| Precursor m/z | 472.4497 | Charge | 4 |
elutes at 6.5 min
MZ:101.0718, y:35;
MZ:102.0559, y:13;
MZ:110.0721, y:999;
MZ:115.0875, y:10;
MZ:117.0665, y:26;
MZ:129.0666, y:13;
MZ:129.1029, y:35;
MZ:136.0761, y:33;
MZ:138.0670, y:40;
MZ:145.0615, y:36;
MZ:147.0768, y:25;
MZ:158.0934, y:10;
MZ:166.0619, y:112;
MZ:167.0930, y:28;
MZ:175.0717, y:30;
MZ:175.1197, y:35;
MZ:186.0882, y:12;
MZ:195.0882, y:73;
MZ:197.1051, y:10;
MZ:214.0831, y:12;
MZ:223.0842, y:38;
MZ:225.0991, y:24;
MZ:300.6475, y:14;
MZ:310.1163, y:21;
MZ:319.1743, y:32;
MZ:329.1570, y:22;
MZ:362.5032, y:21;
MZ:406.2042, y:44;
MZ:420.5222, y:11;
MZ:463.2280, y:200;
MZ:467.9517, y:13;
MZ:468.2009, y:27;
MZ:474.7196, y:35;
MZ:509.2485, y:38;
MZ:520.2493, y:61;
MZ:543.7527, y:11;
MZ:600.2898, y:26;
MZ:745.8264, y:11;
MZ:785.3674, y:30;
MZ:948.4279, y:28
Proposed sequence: [+27.9949]-HGSSSGSSSHYGQHGSGSR, moderate, 70% or HGS[+27.9949]SSGSSSHYGQHGSGSR, very low, 15% or none of these, very low, 15%
Protein match: Hornerin (HRNR, Q86YZ3)
Fragment ions, taking the likeliest candidate: y1 at 175.1197, y3 at 319.1743, y4 at 406.2042, y5 at 463.2280, y6 at 600.2898, y6^2 at 300.6475, y8 at 785.3674, y9 at 948.4279, y9^2 at 474.7196, y10^3 at 362.5032, y12^3 at 420.5222, y15^2 at 745.8264, b1 at 166.0619, b2 at 223.0842, b3 at 310.1163, y1-NH3 at 158.0934, a1 at 138.0670, a2 at 195.0882, prec-H2O^4 at 467.9517, GS-CO internal at 117.0665, GS internal at 145.0615, SS-CO internal at 147.0768, SS internal at 175.0717, GQ internal at 186.0882, SH-CO internal at 197.1051, SH internal at 225.0991, imm Q at 101.0718, imm H at 110.0721, imm Y at 136.0761, prec-H2O^4 isotope at 468.2009

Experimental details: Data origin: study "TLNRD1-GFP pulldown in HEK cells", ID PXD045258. Source organism: Homo sapiens. Sample details: strain: HEK293T; material: cell lysate; genotype: transient expression of GFP-TLNRD1; treatment: GFP-TLNRD1 bait; medium: DMEM with 10% fetal bovine serum; extract: GFP-Trap pulldown. Cleavage enzyme: trypsin. The peptide ions were fragmented by HCD; the mass spectrometer was Orbitrap Fusion Lumos.